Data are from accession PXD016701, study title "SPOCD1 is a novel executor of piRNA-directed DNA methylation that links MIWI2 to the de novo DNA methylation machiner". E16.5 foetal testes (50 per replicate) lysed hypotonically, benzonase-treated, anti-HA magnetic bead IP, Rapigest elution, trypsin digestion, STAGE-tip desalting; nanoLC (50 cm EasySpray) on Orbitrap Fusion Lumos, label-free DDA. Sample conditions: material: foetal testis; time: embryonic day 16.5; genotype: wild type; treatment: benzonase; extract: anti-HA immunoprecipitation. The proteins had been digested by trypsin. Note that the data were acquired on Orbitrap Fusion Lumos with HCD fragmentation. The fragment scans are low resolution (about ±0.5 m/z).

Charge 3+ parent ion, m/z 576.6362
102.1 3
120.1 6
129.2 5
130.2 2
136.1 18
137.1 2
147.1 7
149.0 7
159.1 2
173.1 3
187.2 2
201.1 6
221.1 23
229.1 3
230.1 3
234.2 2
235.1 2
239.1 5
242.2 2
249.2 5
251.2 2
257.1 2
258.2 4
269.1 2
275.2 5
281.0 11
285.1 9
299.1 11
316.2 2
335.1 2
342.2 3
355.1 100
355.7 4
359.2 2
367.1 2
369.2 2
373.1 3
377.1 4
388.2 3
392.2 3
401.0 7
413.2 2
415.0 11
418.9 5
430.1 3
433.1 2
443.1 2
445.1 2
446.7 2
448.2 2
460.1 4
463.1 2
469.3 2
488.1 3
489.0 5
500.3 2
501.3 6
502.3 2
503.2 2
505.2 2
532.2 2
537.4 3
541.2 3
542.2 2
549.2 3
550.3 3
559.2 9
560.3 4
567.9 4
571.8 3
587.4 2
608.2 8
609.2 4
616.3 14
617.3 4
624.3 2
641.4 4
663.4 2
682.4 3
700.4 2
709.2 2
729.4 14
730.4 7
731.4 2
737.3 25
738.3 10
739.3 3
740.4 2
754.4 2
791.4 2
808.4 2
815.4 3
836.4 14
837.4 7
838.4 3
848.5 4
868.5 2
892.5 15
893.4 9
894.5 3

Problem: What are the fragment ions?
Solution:
147.1 y1 +K
275.2 y2 +Q
388.2 y3 +L
501.3 y4 +L
616.3 y5 +D
729.4 y6 +I
892.5 y7 +Y
682.4 y12^2
251.2 b2 +IH
608.2 b7
737.3 b8 +E
836.4 b9 +V
136.1 imm Y
502.3 y4 isotope
609.2 b7 isotope
617.3 y5 isotope
738.3 b8 isotope
837.4 b9 isotope
893.4 y7 isotope

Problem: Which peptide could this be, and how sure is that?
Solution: {"IHGGDGAEVYIDLLQK": "99%"}

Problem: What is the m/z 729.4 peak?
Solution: What appears at m/z 729.4 is y6, namely the last 6 residues (IDLLQK), charge 1+.

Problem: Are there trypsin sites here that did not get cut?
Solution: The peptide contains none.

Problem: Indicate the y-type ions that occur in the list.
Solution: y1, y2, y3, y4, y5, y6, y7 and y12.